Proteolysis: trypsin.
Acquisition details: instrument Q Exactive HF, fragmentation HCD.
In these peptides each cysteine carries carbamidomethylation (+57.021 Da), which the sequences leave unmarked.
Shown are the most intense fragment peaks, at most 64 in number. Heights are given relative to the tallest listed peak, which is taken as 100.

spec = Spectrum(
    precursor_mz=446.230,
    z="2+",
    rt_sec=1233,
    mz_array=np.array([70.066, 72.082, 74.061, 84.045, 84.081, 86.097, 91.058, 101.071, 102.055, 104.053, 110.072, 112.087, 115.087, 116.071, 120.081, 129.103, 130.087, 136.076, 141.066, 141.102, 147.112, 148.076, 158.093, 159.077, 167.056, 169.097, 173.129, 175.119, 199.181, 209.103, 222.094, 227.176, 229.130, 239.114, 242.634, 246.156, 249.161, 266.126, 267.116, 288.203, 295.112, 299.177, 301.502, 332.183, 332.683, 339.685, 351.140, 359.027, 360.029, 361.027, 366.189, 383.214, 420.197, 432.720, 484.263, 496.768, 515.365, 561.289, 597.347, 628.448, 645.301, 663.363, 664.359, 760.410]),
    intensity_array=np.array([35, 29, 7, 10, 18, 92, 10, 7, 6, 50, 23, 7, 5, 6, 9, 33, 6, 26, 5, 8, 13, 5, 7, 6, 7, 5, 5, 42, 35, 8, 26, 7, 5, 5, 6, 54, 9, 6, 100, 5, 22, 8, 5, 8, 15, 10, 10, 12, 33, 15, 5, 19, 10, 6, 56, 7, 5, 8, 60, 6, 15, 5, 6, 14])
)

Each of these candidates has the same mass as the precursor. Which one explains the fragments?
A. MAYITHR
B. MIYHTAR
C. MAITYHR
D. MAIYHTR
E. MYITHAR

E, namely MYITHAR. In terms of matched b and y ions, the counts are 2 for A, 5 for B, 2 for C, 2 for D and 9 for E.

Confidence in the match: 95%
Marked peaks:
mz,ion
175.119,y1
246.156,y2
383.214,y3
484.263,y4
242.634,y4(2+)
597.347,y5
299.177,y5(2+)
760.410,y6
295.112,b2
158.093,y1-NH3
229.130,y2-NH3
366.189,y3-NH3
267.116,a2
209.103,int(HA)
239.114,int(TH)
74.061,imm T
86.097,imm L/I
104.053,imm M
110.072,imm H
112.087,imm R-NH3
136.076,imm Y